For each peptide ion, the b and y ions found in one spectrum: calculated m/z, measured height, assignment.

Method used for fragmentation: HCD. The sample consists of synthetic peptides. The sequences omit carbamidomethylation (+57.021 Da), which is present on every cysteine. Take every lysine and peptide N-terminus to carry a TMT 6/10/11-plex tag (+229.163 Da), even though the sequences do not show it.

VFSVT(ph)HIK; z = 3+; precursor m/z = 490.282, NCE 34
489.360(999) (y(2)+),376.276(989) (y(1)+)
563.339(390) (b(3)+),313.713(310) (y(3)++)
662.407(180) (b(4)+),626.419(130) (y(3)+)
476.307(100) (b(2)+),329.239(80) (b(1)+)

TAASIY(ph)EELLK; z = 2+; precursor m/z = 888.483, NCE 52
331.218(999) (b(1)+),402.255(929) (b(2)+)
473.292(709) (b(3)+),560.324(699) (b(4)+)
376.276(440) (y(1)+),489.360(150) (y(2)+)
673.408(150) (b(5)+),602.444(50) (y(3)+)
916.438(30) (b(6)+),731.486(20) (y(4)+)
1045.480(20) (b(7)+)

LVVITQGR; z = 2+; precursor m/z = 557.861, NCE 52
442.323(999) (b(2)+),343.254(869) (b(1)+)
541.391(559) (b(3)+),175.119(500) (y(1)+)
232.140(150) (y(2)+),461.247(100) (y(4)+)
360.199(90) (y(3)+),654.475(80) (b(4)+)
574.331(60) (y(5)+),673.399(50) (y(6)+)
772.468(50) (y(7)+)

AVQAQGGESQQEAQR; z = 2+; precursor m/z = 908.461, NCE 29
400.276(999) (b(2)+),528.334(879) (b(3)+)
1089.492(819) (y(10)+),1416.646(789) (y(13)+)
1288.588(729) (y(12)+),846.406(669) (y(7)+)
970.516(669) (b(8)+),727.430(639) (b(5)+)
301.207(629) (b(1)+),599.371(589) (b(4)+)
1217.551(529) (y(11)+),1515.715(529) (y(14)+)
374.215(490) (y(3)+),1442.707(480) (b(12)+)
175.119(420) (y(1)+),1641.803(310) (b(14)+)
784.451(250) (b(6)+),1185.606(200) (b(10)+)
1032.470(190) (y(9)+),1057.548(170) (b(9)+)
1313.665(160) (b(11)+),631.316(80) (y(5)+)
758.361(80) (y(14)++),841.473(80) (b(7)+)
1513.744(70) (b(13)+),975.449(60) (y(8)+)

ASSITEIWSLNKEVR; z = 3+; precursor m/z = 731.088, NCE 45
818.446(999) (b(6)+),475.271(909) (b(3)+)
175.119(629) (y(1)+),588.355(589) (b(4)+)
274.187(539) (y(2)+),689.403(529) (b(5)+)
301.207(380) (b(1)+),388.239(350) (b(2)+)
1260.726(300) (y(8)+),1074.647(270) (y(7)+)
931.530(260) (b(7)+),403.230(100) (y(3)+)
874.531(100) (y(5)+),1373.810(70) (y(9)+)
1603.901(60) (y(11)+),760.488(50) (y(4)+)
959.538(50) (b(13)++),1502.853(50) (y(10)+)
537.827(40) (y(7)++),630.867(40) (y(8)++)
902.512(40) (y(13)++),687.409(30) (y(9)++)
437.769(20) (y(5)++),1204.641(20) (b(9)+)

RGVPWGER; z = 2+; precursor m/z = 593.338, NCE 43
175.119(999) (y(1)+),800.405(220) (y(7)+)
644.315(210) (y(5)+),386.271(130) (b(1)+)
320.211(120) (b(4)++),506.282(100) (b(7)++)
542.361(80) (b(3)+),441.761(70) (b(6)++)
443.293(70) (b(2)+),361.183(60) (y(3)+)
413.250(60) (b(5)++),743.383(40) (y(6)+)
882.515(40) (b(6)+),547.262(30) (y(4)+)
304.162(20) (y(2)+)

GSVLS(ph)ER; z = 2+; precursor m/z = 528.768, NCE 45
175.119(999) (y(1)+),473.292(689) (b(3)+)
374.224(480) (b(2)+),586.376(160) (b(4)+)
304.162(150) (y(2)+),287.192(110) (b(1)+)

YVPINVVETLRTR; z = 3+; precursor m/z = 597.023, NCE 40
492.302(999) (b(2)+),816.482(400) (b(5)+)
393.234(310) (b(1)+),702.439(230) (b(4)+)
649.383(210) (y(11)++),175.119(150) (y(1)+)
323.703(100) (y(5)++),775.442(90) (y(6)+)
874.510(90) (y(7)+),276.167(60) (y(2)+)
646.399(60) (y(5)+),915.550(60) (b(6)+)
437.759(40) (y(7)++),544.315(40) (y(9)++)
589.355(40) (b(3)+),698.917(40) (y(12)++)
757.451(40) (b(11)++),1087.622(40) (y(9)+)
1297.759(40) (y(11)+),487.293(30) (y(8)++)
973.579(30) (y(8)+),388.225(20) (y(6)++)
545.352(20) (y(4)+),600.857(20) (y(10)++)
807.974(20) (b(12)++),273.180(10) (y(4)++)
432.268(10) (y(3)+),1143.661(10) (b(8)+)
1200.706(10) (y(10)+)

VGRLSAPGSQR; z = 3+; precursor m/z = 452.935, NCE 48
175.119(999) (y(1)+),544.284(430) (y(5)+)
447.231(320) (y(4)+),329.239(260) (b(1)+)
386.260(200) (b(2)+),271.684(190) (b(3)++)
702.353(120) (y(7)+),303.178(110) (y(2)+)
371.742(100) (b(5)++),407.261(90) (b(6)++)
272.646(80) (y(5)++),615.321(80) (y(6)+)
390.210(70) (y(3)+),815.437(70) (y(8)+)
455.787(30) (b(7)++),486.273(30) (y(9)++)
527.814(20) (b(9)++),542.361(20) (b(3)+)
742.477(20) (b(5)+)

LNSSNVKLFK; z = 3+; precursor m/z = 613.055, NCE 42
376.276(999) (y(1)+),523.344(636) (y(2)+)
343.254(424) (b(1)+),636.428(394) (y(3)+)
745.404(394) (b(5)+),601.369(363) (b(7)++)
747.956(242) (y(9)++),457.297(212) (b(2)+)
844.473(212) (b(6)+),544.329(166) (b(3)+)
631.361(166) (b(4)+),657.911(151) (b(8)++)
497.347(136) (y(4)++),647.418(106) (y(7)++)
690.934(106) (y(8)++),546.881(91) (y(5)++)
731.445(91) (b(9)++),603.902(61) (y(6)++)

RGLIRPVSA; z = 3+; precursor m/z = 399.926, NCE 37
177.087(999) (y(2)+),335.234(812) (b(4)++)
278.692(437) (b(3)++),193.639(375) (b(1)++)
812.499(250) (y(8)+),222.150(187) (b(2)++)
529.309(187) (y(5)+),373.208(125) (y(4)+)
413.285(125) (b(5)++),461.811(125) (b(6)++)
556.377(125) (b(3)+),642.393(125) (y(6)+)
669.461(125) (b(4)+),755.477(62) (y(7)+)

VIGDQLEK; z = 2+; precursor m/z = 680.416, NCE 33
329.239(999) (b(1)+),614.371(799) (b(4)+)
746.461(609) (y(4)+),1031.593(549) (y(7)+)
376.276(529) (y(1)+),918.509(470) (y(6)+)
442.323(460) (b(2)+),505.318(280) (y(2)+)
742.430(210) (b(5)+),618.402(200) (y(3)+)
984.556(190) (b(7)+),855.514(150) (b(6)+)
499.344(110) (b(3)+),861.488(90) (y(5)+)